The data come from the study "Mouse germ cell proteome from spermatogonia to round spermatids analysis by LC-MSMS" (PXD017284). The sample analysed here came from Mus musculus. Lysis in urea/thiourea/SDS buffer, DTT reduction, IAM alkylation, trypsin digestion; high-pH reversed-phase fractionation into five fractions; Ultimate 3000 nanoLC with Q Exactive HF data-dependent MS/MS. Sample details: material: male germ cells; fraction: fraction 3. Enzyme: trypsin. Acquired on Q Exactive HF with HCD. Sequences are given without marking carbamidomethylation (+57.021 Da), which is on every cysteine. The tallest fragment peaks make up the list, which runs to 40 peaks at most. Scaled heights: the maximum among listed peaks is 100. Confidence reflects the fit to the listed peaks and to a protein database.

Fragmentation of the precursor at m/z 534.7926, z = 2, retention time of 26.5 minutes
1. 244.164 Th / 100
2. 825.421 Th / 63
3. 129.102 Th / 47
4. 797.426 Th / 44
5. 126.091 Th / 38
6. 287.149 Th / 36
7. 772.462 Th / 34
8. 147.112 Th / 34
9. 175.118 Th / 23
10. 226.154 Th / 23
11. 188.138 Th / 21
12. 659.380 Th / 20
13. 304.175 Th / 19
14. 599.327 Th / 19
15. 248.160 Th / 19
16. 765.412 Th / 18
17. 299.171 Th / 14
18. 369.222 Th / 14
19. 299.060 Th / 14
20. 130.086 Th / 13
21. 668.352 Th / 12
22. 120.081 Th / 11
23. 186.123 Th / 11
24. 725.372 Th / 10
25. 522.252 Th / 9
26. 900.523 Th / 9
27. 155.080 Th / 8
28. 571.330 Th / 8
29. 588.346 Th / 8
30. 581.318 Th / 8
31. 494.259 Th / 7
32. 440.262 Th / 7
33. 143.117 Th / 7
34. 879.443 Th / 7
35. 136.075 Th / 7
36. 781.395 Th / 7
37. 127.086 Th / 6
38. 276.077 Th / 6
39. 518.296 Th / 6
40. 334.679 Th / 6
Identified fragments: 147.112 (y1+), 244.164 (y2+), 668.352 (y6+), 334.679 (y6++), 765.412 (y7+), 304.175 (b2+), 599.327 (b5+), 825.421 (b7+), 129.102 (y1-H2O+), 130.086 (y1-NH3+), 226.154 (y2-H2O+), 287.149 (b2-NH3+), 581.318 (b5-H2O+), 571.330 (a5+), 797.426 (a7+), 522.252 (int. PPTPE), 120.081 (imm(F))
Likeliest peptide: FRPPTPEPK
Assignment confidence: near certain
Alternative assignments: none in contention
Modifications: none
Elemental formula: C50H77N13O13
Precursor error: -5.4 ppm
Explained intensity: 61%
Bonds covered: 5 of 8
Protein: Large ribosomal subunit protein mL45 (Mrpl45, Q9D0Q7)
Species: Mus musculus
Observed mass: 1067.571 Da